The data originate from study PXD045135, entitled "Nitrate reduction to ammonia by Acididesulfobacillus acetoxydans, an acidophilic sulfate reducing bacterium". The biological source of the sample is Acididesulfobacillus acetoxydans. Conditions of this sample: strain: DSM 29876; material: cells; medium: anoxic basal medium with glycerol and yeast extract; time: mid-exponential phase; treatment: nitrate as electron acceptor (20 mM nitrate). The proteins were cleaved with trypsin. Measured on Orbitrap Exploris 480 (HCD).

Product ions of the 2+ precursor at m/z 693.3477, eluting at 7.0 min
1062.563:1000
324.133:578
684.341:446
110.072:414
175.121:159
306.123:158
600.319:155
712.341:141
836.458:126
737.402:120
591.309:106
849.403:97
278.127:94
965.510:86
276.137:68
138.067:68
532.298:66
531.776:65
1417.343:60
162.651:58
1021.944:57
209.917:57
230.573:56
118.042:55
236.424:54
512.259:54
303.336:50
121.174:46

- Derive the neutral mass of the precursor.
  Evaluating 2 × (m/z − 1.00728) gives 1384.681 Da.

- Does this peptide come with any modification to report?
  None to report.

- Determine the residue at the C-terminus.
  Arginine, R.

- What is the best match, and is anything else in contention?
  EGHPEVAEAYKR
Probability correct: 99%
Alternative assignments: none found

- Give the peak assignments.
  110.07: H immonium
175.12: y1
306.12: b3-H2O
324.13: b3
531.78: y9^2+
591.31: y10-H2O^2+
600.32: y10^2+
684.34: parent-H2O^2+
737.40: y6
836.46: y7
965.51: y8
1062.56: y9

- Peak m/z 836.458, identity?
  Identity of m/z 836.458: y7 - the last 7 residues (VAEAYKR), charge 1+.

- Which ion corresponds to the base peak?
  Peak at m/z 1062.563, assigned y9: the last 9 residues (PEVAEAYKR), charge 1+.

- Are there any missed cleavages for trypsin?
  The enzyme failed to cut after K11, giving a count of 1.

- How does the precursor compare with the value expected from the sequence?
  The theoretical m/z is 693.3440, which gives an error of +5.3 ppm.